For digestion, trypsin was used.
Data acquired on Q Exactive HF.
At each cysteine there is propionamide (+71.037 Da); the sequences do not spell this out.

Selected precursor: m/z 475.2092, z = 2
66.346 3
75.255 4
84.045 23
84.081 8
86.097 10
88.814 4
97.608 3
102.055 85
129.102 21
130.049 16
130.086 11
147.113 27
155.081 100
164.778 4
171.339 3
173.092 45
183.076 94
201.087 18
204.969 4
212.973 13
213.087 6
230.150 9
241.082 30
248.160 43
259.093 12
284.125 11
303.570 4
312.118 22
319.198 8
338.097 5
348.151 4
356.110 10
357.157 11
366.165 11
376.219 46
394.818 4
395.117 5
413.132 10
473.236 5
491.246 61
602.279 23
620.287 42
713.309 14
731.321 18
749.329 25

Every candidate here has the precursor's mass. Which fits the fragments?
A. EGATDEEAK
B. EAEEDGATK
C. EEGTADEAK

EAEEDGATK (B).

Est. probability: 99%
Peak annotations: {"E-H2O immonium": 84.05, "K-NH3 immonium": 84.08, "a(1)": 102.06, "y(1)-H2O": 129.10, "y(1)-NH3": 130.09, "y(1)": 147.11, "a(2)": 173.09, "b(2)-H2O": 183.08, "b(2)": 201.09, "y(2)-H2O": 230.15, "EE-H2O internal": 241.08, "y(2)": 248.16, "EE internal": 259.09, "b(3)-H2O": 312.12, "y(3)": 319.20, "y(7)-H2O²⁺": 366.17, "y(4)": 376.22, "y(5)-H2O": 473.24, "y(5)": 491.25, "y(6)-H2O": 602.28, "y(6)": 620.29, "y(7)-H2O": 731.32, "y(7)": 749.33}